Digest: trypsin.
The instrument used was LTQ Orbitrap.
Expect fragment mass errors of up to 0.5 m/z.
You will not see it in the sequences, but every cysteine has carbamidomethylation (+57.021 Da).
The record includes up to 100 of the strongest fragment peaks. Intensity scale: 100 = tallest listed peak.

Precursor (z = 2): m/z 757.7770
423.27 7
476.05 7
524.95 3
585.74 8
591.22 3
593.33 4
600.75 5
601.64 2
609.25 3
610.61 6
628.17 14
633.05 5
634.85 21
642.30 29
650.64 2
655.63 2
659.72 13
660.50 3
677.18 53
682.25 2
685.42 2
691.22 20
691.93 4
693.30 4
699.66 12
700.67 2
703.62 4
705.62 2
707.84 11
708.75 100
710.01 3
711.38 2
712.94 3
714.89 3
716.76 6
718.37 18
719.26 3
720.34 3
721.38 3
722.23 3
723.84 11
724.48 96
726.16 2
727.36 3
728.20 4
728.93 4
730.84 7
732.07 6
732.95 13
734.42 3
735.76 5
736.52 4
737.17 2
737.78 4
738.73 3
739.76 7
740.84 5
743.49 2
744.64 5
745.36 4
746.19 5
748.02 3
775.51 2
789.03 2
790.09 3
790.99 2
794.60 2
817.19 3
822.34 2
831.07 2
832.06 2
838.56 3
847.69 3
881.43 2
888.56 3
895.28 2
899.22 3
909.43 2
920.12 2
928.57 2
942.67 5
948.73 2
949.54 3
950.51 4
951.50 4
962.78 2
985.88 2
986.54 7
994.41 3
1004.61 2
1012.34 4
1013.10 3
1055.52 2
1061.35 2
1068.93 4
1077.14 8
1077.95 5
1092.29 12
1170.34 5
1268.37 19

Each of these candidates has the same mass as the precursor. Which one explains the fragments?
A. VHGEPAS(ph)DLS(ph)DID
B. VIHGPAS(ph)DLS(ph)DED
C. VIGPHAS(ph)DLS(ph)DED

The peptide is VHGEPAS(ph)DLS(ph)DID (A). b and y ions that find a matching peak: 9 for A, 2 for B and 2 for C.

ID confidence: confident, 99%
Fragment annotation: b4 = 423.27, b11²⁺ = 634.85, y5 = 642.30, b12²⁺ = 691.22, p-H3PO4²⁺ = 708.75, b8-H3PO4 = 775.51, b9-H3PO4 = 888.56, b9 = 986.54, y9-H3PO4 = 994.41, b10-H3PO4 = 1055.52, y9 = 1092.29, b11 = 1268.37